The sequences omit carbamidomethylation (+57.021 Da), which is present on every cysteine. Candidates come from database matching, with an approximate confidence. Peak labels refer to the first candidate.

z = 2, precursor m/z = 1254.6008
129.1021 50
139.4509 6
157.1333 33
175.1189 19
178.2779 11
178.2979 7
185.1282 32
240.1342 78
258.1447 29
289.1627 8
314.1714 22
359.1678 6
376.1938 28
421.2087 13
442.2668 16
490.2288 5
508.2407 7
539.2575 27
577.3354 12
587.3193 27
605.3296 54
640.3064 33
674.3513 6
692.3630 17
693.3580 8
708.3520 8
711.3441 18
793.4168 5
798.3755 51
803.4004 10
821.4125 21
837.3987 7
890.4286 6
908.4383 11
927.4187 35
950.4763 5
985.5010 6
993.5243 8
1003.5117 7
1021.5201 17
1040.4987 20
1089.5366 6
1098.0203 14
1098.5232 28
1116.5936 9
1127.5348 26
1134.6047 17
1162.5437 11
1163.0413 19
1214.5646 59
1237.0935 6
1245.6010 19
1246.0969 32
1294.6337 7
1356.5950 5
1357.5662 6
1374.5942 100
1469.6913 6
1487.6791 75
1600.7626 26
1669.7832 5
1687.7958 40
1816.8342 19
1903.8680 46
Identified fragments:
  175.1189 y1
  289.1627 y2
  376.1938 y3
  539.2575 y4
  640.3064 y5
  711.3441 y6
  798.3755 y7
  927.4187 y8
  1040.4987 y9
  1127.5348 y10
  1214.5646 y11
  1374.5942 y12
  1487.6791 y13
  1600.7626 y14
  1687.7958 y15
  1816.8342 y16
  1903.8680 y17
  1098.0203 y19(2+)
  1162.5437 y20(2+)
  185.1282 b2
  314.1714 b3
  442.2668 b4
  605.3296 b5
  692.3630 b6
  821.4125 b7
  908.4383 b8
  1021.5201 b9
  1134.6047 b10
  1294.6337 b11
  359.1678 y3-NH3
  1356.5950 y12-H2O
  1357.5662 y12-NH3
  1669.7832 y15-H2O
  587.3193 b5-H2O
  674.3513 b6-H2O
  803.4004 b7-H2O
  890.4286 b8-H2O
  1003.5117 b9-H2O
  1116.5936 b10-H2O
  157.1333 a2
  577.3354 a5
  993.5243 a9
  1245.6010 precursor-H2O(2+)
  1246.0969 precursor-NH3(2+)
  240.1342 internal EK-H2O
  258.1447 internal EK
  421.2087 internal EKY
  508.2407 internal EKYS
  1098.5232 y19(2+) 13C
  1163.0413 y20(2+) 13C
Possible identities:
- AIEKYSESLLCSSLESATYSNR - confident
Modified residues: only the fixed ones
Calculated mass: 2507.1850 Da
Precursor error: +0.8 ppm
Intensity explained: 90%
Bond coverage: 20 of 21
Source protein: Mitochondrial import receptor subunit TOM34 (Tomm34, Q9CYG7)
Position in protein: 212-233
Protein's organism: Mus musculus
Neutral mass: 2507.187 Da
Order taken from the database: A1-I2

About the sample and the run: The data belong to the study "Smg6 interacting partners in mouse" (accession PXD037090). Source organism: Mus musculus. Recorded for this sample: material: chromatoid body from testis; genotype: control (Smg6 floxed, Ngn3-Cre negative); extract: DDX4 immunoprecipitation (chromatoid body isolation). Digested with trypsin. Acquisition details: instrument LTQ Orbitrap Elite, fragmentation HCD.